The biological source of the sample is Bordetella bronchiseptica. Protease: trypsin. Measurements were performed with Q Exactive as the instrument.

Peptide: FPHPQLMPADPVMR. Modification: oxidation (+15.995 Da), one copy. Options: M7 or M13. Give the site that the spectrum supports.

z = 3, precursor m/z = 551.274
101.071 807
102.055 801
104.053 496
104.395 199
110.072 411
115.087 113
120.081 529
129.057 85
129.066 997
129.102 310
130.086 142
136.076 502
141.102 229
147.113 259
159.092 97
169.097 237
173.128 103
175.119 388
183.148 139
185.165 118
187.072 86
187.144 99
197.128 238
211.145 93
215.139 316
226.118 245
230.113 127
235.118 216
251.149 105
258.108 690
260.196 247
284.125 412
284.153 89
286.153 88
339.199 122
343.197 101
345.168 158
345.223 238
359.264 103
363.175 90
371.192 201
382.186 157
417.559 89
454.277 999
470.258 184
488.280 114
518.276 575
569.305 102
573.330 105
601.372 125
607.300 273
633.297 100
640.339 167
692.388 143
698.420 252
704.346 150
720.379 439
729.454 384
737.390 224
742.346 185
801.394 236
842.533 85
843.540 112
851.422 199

The ions y4 at 518.276, y7 at 801.394 and b7 at 851.422 fit M13 and not M7. The modification lies on M13, hence FPHPQLMPADPVM[Oxidation]R.

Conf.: confident, 99%
Peak assignments:
ion	m/z
immonium Q	101.071
immonium M	104.053
immonium H	110.072
immonium F	120.081
y1	175.119
int PAD	284.125
int HPQ	363.175
b3	382.186
y4-64	454.277
y4	518.276
y5-64	569.305
b5	607.300
y5	633.297
y6-64	640.339
a6	692.388
y6	704.346
b6	720.379
y7-64	737.390
y7	801.394
b7	851.422